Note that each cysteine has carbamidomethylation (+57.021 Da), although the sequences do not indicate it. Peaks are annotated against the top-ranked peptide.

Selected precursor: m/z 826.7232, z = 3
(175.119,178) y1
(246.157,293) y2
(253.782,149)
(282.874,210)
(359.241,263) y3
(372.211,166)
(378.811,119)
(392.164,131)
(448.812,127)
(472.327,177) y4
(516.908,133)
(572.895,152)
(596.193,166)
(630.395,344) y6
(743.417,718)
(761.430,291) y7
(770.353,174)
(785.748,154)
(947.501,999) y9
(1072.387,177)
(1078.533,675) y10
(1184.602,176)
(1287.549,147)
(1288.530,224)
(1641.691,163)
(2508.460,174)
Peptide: NSNSSIGGGGGGGGGGGGLMGEMSAILAR
Posterior probability: 90%
Lower-ranked matches: -
Mods: none | Error: +3.6 ppm | Bonds covered: 8 of 28 | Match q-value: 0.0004 | Species: Sparus aurata

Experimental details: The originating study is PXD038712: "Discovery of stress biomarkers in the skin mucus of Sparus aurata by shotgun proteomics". Source organism: Sparus aurata. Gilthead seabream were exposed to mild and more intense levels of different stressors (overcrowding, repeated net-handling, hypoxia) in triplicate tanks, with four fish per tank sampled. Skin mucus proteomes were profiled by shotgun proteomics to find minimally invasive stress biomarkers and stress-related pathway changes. Experimental condition: material: skin mucus; treatment: hypoxia. Proteins were cut into peptides with trypsin. Instrument = Q Exactive.